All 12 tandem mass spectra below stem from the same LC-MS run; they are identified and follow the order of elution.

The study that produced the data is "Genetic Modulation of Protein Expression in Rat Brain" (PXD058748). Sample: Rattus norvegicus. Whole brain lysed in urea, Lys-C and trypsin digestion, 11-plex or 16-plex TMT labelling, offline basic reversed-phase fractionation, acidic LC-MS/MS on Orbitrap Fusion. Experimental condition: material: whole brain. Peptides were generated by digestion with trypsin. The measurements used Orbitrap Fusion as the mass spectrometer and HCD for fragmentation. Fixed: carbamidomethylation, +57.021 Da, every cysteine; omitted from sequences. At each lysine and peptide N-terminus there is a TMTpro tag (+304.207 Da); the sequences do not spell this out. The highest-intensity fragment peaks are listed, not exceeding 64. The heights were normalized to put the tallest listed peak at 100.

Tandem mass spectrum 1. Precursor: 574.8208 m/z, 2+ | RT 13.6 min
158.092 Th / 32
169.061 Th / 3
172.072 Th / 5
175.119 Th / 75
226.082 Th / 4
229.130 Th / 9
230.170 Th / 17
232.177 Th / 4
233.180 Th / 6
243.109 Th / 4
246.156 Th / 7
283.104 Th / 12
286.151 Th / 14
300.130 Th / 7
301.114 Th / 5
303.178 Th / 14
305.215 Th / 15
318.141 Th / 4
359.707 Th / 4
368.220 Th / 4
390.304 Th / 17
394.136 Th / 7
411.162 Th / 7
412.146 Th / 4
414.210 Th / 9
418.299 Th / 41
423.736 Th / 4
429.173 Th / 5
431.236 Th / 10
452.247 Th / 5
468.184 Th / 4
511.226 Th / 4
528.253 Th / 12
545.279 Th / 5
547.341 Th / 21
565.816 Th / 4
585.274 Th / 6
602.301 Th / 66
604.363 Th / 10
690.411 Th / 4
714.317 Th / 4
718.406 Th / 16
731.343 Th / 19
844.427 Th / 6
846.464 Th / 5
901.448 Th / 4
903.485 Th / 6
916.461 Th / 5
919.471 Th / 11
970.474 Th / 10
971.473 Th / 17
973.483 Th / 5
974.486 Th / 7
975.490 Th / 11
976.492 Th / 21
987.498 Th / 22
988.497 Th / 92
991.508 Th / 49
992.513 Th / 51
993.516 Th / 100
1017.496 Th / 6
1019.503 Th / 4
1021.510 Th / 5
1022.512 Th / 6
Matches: {"IEGNQGAR": 0.99}
Calculated mass: 1147.6270 Da; Protein match: Complement C3 (C3, P01026)
Assigned peaks: y1-NH3 158.092 | int GN 172.072 | y1 175.119 | y2-NH3 229.130 | int NQ 243.109 | y2 246.156 | int EGN-H2O 283.104 | y3-NH3 286.151 | int GNQ 300.130 | int EGN 301.114 | y3 303.178 | tag ion 305.215 | a1 390.304 | y4-NH3 414.210 | b1 418.299 | int EGNQ 429.173 | y4 431.236 | y5-NH3 528.253 | y5 545.279 | b2 547.341 | parent-H2O++ 565.816 | y6-NH3 585.274 | y6 602.301 | b3 604.363 | a4 690.411 | y7-NH3 714.317 | b4 718.406 | y7 731.343 | b5 846.464 | b6 903.485

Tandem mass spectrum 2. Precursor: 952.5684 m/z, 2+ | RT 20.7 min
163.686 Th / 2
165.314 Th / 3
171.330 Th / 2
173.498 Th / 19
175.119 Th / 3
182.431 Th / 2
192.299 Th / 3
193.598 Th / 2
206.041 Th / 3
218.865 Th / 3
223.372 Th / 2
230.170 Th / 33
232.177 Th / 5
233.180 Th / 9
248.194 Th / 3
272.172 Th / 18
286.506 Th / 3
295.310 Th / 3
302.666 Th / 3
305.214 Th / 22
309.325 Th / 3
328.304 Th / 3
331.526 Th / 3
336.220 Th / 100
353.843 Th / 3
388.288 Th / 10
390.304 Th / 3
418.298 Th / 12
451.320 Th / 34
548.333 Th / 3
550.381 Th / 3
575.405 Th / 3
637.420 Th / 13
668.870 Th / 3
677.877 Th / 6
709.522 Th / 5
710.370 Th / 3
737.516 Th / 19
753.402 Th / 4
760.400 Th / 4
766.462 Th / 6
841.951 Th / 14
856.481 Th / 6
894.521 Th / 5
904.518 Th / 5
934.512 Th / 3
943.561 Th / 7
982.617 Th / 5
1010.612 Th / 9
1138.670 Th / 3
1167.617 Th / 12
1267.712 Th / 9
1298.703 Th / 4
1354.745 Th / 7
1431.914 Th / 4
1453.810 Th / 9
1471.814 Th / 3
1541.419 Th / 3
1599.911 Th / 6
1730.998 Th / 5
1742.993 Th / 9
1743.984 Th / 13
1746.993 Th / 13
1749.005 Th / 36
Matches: {"KGSEQESVK": 0.99}
Calculated mass: 1903.1196 Da; Protein match: cAMP-dependent protein kinase catalytic subunit alpha (Prkaca, P27791)
Assigned peaks: tag ion 305.214 | y1 451.320 | y3 637.420 | b7-H2O++ 668.870 | b7++ 677.877 | a1 709.522 | b1 737.516 | y4 766.462 | y5 894.521 | parent-H2O++ 943.561 | a4 982.617 | b4 1010.612 | b5 1138.670 | y8 1167.617 | b6 1267.712 | b7 1354.745 | b8 1453.810

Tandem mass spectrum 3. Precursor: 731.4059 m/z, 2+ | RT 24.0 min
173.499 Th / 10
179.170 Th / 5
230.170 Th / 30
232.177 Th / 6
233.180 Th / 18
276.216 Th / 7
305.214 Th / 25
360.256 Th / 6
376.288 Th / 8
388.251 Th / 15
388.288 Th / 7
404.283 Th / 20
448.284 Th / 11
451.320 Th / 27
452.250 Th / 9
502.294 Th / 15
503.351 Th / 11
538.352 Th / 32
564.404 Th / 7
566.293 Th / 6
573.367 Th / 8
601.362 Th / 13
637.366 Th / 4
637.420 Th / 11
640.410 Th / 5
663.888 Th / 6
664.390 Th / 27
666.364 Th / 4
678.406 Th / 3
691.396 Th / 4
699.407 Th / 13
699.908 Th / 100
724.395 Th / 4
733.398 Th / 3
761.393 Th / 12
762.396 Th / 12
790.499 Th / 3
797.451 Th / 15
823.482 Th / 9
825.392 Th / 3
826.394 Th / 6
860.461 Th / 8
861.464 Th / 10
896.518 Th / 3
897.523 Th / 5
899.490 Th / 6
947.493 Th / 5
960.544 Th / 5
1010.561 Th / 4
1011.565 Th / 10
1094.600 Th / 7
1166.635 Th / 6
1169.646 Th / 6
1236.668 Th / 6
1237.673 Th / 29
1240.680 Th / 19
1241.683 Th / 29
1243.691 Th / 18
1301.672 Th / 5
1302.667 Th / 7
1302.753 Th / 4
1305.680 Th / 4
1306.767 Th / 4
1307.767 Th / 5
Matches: {"M[+15.9949]NVCVSK": 0.99}
Calculated mass: 1460.7977 Da; Protein match: Heterogeneous nuclear ribonucleoprotein L (Hnrnpl, F1LQ48)
Assigned peaks: tag ion 305.214 | y1 451.320 | b1 452.250 | b2-CH4SO 502.294 | y2 538.352 | b2 566.293 | b3-CH4SO 601.362 | a3 637.366 | y3 637.420 | parent-CH4SO++ 699.407 | b4-CH4SO 761.393 | y4 797.451 | b4 825.392 | b5-CH4SO 860.461 | y5 896.518 | b6-CH4SO 947.493 | y6 1010.561

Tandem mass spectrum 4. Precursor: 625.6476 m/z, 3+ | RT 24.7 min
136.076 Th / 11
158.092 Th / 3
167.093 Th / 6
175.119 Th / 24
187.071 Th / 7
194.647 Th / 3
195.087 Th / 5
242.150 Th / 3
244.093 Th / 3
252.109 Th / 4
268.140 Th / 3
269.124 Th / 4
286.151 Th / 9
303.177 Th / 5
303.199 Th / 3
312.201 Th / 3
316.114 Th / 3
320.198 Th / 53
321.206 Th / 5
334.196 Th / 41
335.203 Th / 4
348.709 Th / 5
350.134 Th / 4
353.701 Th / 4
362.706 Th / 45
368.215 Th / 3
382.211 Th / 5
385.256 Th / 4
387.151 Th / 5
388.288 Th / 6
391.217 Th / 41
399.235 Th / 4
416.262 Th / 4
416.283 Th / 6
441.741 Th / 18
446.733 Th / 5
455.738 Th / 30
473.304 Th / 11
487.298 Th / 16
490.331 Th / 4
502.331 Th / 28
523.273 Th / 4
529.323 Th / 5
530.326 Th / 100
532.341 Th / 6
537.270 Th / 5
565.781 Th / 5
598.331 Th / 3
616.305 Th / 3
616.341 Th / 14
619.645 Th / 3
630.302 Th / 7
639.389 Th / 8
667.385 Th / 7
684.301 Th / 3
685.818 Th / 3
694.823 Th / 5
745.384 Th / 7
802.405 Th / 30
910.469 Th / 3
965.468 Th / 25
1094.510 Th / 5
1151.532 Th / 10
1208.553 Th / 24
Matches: {"APGHGASVDDSPFGTR": 0.90}
Calculated mass: 1873.9243 Da; Protein match: PPFIA binding protein 1 (Ppfibp1, A0A8I6ATF2)
Assigned peaks: y1-NH3 158.092 | int GH-CO 167.093 | y1 175.119 | int GH 195.087 | int GHG 252.109 | b4++ 334.196 | b5-H2O++ 353.701 | b5++ 362.706 | b7++ 441.741 | b2 473.304 | a3 502.331 | b3 530.326 | parent-H2O+++ 619.645 | a4 639.389 | b4 667.385 | y11 1151.532 | y12 1208.553
Looks chimeric with: IGGHGGEYGEEALQR/3 at m/z 626.32, with y2 303.177 | y3 416.262 | y4 487.298 | b3 532.341 | y5 616.341 | y6 745.384 | y7 802.405 | y8 965.468 | y9 1094.510

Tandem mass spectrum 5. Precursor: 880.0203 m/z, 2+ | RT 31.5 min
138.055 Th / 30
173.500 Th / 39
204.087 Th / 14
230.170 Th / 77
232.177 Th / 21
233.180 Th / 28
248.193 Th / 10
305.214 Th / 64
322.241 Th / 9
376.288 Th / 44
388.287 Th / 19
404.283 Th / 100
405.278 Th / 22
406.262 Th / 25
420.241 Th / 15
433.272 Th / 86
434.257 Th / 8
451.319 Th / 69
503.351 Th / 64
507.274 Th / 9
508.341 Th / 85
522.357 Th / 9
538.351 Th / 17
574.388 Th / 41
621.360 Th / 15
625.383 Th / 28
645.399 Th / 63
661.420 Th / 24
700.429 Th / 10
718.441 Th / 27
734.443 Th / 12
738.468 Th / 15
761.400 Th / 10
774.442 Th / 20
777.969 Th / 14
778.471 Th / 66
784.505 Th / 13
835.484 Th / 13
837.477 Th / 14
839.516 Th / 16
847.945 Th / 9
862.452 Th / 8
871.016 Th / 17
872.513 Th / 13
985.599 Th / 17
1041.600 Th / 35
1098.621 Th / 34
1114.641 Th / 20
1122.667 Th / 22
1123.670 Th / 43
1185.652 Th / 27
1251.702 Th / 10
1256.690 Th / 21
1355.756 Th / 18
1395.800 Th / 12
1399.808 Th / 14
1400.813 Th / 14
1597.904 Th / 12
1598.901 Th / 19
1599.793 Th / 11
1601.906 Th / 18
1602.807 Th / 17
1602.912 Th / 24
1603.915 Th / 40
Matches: {"VVASGPGLEHGK": 0.99}
Calculated mass: 1758.0285 Da; Protein match: Filamin B (Flnb, A0A0G2JXT8)
Assigned peaks: tag ion 305.214 | a1 376.288 | b1 404.283 | y1 451.319 | b2 503.351 | y2 508.341 | b3 574.388 | y3 645.399 | b4 661.420 | b5-H2O 700.429 | b5 718.441 | y4 774.442 | parent-H2O++ 871.016 | b7 872.513 | b8 985.599 | y7 1041.600 | y8 1098.621 | b9 1114.641 | y9 1185.652 | b10 1251.702 | y10 1256.690 | y11 1355.756

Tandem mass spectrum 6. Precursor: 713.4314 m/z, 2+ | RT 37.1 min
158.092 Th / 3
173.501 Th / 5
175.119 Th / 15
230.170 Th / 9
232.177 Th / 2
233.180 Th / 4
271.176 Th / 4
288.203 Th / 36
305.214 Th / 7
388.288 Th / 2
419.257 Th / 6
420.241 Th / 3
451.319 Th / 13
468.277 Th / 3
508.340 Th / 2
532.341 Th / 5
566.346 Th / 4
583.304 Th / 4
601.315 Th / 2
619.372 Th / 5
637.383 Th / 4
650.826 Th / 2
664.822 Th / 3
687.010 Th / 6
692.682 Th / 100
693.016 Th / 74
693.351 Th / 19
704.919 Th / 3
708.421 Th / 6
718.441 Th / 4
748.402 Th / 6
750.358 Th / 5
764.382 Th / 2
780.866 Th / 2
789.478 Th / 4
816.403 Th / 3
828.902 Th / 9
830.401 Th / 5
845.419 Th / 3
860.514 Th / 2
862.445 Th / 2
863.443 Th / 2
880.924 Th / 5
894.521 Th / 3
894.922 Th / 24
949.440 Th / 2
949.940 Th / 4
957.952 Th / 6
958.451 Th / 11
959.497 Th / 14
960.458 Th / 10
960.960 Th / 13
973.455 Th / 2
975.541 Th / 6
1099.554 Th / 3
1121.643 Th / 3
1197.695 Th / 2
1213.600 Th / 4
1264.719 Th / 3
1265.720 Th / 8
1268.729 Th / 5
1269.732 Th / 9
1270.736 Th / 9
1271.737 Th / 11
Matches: {"NLSVAADK": 0.90}
Calculated mass: 1424.8484 Da; Protein match: Tyrosine-protein kinase (Jak1, A6JRN2)
Assigned peaks: tag ion 305.214 | b1 419.257 | y1 451.319 | b2 532.341 | y2 566.346 | b3 619.372 | y3 637.383 | parent-NH3++ 704.919 | y4 708.421 | b4 718.441 | b5 789.478 | b6 860.514 | y6 894.521 | b7 975.541

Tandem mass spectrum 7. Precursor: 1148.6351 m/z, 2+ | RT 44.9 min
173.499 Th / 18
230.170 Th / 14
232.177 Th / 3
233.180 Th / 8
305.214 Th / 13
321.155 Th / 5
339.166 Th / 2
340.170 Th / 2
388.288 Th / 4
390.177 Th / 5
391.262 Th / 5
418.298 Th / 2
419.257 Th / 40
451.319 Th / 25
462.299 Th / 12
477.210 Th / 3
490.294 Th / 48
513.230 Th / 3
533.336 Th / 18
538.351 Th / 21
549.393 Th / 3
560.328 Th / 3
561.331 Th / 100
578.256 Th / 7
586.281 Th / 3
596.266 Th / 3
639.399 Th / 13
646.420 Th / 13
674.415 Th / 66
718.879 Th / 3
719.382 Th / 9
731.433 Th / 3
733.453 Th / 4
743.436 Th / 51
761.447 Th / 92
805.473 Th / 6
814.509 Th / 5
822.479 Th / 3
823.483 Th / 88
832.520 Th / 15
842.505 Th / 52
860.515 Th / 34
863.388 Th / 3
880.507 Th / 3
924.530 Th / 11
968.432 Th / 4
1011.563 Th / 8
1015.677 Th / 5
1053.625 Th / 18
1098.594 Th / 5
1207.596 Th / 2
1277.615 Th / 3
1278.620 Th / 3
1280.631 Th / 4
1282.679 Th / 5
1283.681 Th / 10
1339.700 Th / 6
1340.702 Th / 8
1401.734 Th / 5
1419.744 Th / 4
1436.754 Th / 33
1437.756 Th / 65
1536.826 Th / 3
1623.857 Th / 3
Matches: {"NAAISVPGPSSSTPSTSK": 0.99}
Calculated mass: 2295.2567 Da; Protein match: Protein phosphatase 4, regulatory subunit 4 (Ppp4r4, A0A8I6ADF5)
Assigned peaks: tag ion 305.214 | int PGPS 339.166 | a1 391.262 | b1 419.257 | y1 451.319 | a2 462.299 | b2 490.294 | int PGPSSS 513.230 | a3 533.336 | y2 538.351 | b3 561.331 | y3 639.399 | a4 646.420 | b4 674.415 | y12++ 718.879 | a5 733.453 | b5-H2O 743.436 | b5 761.447 | y5-H2O 805.473 | y5 823.483 | a6 832.520 | b6-H2O 842.505 | b6 860.515 | y6 924.530 | y7 1011.563 | y8 1098.594 | y10 1282.679 | y11 1339.700 | y11 13C 1340.702 | y12 1436.754

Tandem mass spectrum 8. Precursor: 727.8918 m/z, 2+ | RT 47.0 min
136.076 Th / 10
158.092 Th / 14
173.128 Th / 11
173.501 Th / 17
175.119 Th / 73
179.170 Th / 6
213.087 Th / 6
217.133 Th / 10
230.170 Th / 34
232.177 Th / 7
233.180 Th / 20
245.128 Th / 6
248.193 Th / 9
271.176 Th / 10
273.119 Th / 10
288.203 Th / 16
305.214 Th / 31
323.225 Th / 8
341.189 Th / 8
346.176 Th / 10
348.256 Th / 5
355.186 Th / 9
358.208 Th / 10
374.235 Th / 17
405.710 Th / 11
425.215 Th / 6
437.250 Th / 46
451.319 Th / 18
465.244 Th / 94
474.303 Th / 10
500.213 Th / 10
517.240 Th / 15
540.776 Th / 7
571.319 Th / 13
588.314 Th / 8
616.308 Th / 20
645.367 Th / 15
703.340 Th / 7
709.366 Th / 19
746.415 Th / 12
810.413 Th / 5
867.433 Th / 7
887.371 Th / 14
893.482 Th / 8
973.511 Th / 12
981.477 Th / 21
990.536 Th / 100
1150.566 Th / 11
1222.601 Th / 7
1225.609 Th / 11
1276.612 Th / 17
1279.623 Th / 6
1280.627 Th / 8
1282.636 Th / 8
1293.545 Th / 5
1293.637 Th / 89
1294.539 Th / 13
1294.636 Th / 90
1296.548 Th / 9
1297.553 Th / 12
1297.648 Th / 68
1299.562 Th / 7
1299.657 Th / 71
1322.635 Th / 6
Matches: {"CPFTGNVSIR": 0.99}
Calculated mass: 1453.7672 Da
Assigned peaks: y1-NH3 158.092 | y1 175.119 | y2-NH3 271.176 | int TGN 273.119 | y2 288.203 | tag ion 305.214 | int PFT 346.176 | y3-NH3 358.208 | a1 437.250 | b1 465.244 | y4 474.303 | int PFTGN 517.240 | y5-NH3 571.319 | int PFTGNV 616.308 | y6 645.367 | b3 709.366 | y7 746.415 | b4 810.413 | b5 867.433 | y8 893.482 | y9-NH3 973.511 | b6 981.477 | y9 990.536

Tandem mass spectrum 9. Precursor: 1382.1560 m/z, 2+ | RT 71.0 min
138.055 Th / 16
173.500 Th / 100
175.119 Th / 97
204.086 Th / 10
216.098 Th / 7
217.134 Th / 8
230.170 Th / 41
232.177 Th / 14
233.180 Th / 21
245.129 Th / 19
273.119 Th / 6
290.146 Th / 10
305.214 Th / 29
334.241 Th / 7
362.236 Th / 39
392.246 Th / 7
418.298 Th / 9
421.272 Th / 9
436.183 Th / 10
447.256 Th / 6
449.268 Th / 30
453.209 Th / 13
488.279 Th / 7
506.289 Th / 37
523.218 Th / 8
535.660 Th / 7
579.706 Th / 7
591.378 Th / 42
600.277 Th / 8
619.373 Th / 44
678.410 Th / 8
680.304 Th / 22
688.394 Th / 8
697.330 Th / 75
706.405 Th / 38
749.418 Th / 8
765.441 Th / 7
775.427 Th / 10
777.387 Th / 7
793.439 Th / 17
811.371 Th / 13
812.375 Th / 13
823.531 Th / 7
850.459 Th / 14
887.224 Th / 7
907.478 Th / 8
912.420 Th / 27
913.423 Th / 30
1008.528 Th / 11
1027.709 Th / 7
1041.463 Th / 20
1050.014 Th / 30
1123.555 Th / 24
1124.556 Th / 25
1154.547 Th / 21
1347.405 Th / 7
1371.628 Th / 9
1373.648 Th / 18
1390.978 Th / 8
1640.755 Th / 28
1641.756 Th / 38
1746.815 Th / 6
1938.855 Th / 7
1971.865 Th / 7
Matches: {"GSGLSSGGTDGGGVSELETNPFYDR": 0.99}
Calculated mass: 2762.2956 Da; Protein match: ATP synthase mitochondrial F1 complex assembly factor 1 (Predicted), isoform CRA_a (Atpaf1, A6JZ48)
Assigned peaks: y1 175.119 | int TN 216.098 | int PF-CO 217.134 | int PF 245.129 | y2-NH3 273.119 | y2 290.146 | tag ion 305.214 | a1 334.241 | b1 362.236 | a2 421.272 | y3-NH3 436.183 | b2 449.268 | y3 453.209 | b3-H2O 488.279 | b3 506.289 | int PFYD 523.218 | a4 591.378 | y4 600.277 | b4 619.373 | a5 678.410 | y5-NH3 680.304 | b5-H2O 688.394 | y5 697.330 | b5 706.405 | a6 765.441 | b6-H2O 775.427 | b6 793.439 | y6 811.371 | y15-NH3++ 812.375 | b7 850.459 | b8 907.478 | y7 912.420 | y7 13C 913.423 | b9 1008.528 | y8 1041.463 | b10 1123.555 | b10 13C 1124.556 | y9 1154.547 | parent-NH3++ 1373.648 | y15 1640.755 | y15 13C 1641.756

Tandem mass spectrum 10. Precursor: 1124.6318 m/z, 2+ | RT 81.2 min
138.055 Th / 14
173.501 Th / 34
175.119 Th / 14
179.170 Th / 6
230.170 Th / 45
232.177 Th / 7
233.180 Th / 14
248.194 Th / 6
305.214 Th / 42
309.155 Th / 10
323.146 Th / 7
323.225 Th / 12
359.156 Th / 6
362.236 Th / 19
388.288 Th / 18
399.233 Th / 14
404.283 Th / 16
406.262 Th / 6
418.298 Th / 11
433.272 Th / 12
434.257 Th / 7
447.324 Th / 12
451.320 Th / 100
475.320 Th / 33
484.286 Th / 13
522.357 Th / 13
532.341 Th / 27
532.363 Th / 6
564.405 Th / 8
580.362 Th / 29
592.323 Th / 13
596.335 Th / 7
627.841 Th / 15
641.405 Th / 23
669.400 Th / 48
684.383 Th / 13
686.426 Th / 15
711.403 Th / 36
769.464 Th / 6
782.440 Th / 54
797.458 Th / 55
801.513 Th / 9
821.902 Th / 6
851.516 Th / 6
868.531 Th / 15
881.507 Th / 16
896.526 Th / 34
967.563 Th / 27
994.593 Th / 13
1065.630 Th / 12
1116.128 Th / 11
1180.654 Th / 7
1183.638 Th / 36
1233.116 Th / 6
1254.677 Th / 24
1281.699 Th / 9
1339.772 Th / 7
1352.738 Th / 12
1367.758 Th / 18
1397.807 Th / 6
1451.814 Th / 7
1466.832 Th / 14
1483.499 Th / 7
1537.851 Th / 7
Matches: {"GLGHQVATDALVAMEK": 0.99}
Calculated mass: 2247.2542 Da; Protein match: RNA-splicing ligase RtcB homolog (Rtcb, Q6AYT3)
Assigned peaks: tag ion 305.214 | int GHQ 323.146 | int ATDA 359.156 | b1 362.236 | a2 447.324 | y1 451.320 | b2 475.320 | b3 532.341 | y2 580.362 | b9++ 592.323 | b10++ 627.841 | a4 641.405 | b4 669.400 | b11++ 684.383 | y3 711.403 | a5 769.464 | y4 782.440 | b5 797.458 | a6 868.531 | y5 881.507 | b6 896.526 | b7 967.563 | y6 994.593 | y7 1065.630 | parent-NH3++ 1116.128 | y8 1180.654 | b9 1183.638 | b10 1254.677 | y9 1281.699 | a11 1339.772 | y10 1352.738 | b11 1367.758 | y11 1451.814 | b12 1466.832 | b13 1537.851

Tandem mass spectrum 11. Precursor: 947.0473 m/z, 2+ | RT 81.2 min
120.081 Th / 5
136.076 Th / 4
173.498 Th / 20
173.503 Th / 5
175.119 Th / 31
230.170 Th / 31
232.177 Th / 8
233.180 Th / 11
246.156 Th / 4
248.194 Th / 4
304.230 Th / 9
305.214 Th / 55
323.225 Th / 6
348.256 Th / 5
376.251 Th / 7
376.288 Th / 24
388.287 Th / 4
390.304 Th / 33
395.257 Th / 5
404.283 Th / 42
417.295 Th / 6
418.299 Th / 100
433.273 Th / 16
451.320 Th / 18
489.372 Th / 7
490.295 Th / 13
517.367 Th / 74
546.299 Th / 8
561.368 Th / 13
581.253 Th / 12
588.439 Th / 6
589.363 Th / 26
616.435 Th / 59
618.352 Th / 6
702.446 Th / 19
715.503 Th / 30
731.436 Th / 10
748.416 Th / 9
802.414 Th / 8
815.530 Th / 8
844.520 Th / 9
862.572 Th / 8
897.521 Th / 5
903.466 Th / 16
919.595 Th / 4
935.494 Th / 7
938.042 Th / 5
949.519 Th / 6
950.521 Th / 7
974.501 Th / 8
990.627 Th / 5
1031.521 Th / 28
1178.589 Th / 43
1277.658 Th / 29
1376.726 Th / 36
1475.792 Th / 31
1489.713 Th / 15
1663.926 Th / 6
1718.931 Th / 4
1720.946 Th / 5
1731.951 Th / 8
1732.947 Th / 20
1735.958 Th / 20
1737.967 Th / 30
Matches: {"LVVVFGATGAQGGSVAR": 0.99}
Calculated mass: 1892.0804 Da
Assigned peaks: immonium F 120.081 | y1 175.119 | y2 246.156 | tag ion 305.214 | a1 390.304 | b1 418.299 | a2 489.372 | b2 517.367 | y6 546.299 | a3 588.439 | b3 616.435 | b4 715.503 | y9 802.414 | b5 862.572 | y10 903.466 | b6 919.595 | parent-H2O++ 938.042 | y11 974.501 | b7 990.627 | y12 1031.521 | y13 1178.589 | y14 1277.658 | y15 1376.726 | y16 1475.792

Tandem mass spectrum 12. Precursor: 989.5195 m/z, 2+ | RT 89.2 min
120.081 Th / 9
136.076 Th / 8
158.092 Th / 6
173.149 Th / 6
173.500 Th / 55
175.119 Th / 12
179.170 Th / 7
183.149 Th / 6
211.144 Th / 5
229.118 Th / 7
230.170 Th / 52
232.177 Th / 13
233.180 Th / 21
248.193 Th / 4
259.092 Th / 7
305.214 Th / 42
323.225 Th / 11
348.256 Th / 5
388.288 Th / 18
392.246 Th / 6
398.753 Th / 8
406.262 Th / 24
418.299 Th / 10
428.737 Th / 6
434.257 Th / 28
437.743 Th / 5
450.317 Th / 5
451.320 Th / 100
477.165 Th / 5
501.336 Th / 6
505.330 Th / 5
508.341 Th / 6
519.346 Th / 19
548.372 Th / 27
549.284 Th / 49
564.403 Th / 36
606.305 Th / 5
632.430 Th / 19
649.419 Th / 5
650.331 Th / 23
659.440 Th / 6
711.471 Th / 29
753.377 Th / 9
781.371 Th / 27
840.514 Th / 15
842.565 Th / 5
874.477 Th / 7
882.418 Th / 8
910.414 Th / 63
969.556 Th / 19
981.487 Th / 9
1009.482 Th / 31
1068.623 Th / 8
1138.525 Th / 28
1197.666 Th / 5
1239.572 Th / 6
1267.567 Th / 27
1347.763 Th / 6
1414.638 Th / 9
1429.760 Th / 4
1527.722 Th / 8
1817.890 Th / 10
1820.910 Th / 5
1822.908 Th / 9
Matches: {"EDTMEVEEFLK": 0.99}
Calculated mass: 1977.0262 Da
Assigned peaks: immonium F 120.081 | int EV 229.118 | int EE 259.092 | tag ion 305.214 | a1 406.262 | b1 434.257 | y1 451.320 | int DTME 477.165 | b2 549.284 | y2 564.403 | b3 650.331 | y3 711.471 | a4 753.377 | b4 781.371 | y4 840.514 | a5 882.418 | b5 910.414 | y5 969.556 | a6 981.487 | b6 1009.482 | y6 1068.623 | b7 1138.525 | y7 1197.666 | a8 1239.572 | b8 1267.567 | b9 1414.638 | y9 1429.760 | b10 1527.722
Looks chimeric with: TIIPLISQCTPK/2 at m/z 990.09, with b2 519.346 | y2 548.372 | b3 632.430 | y3 649.419 | b5 842.565 | y9 1347.763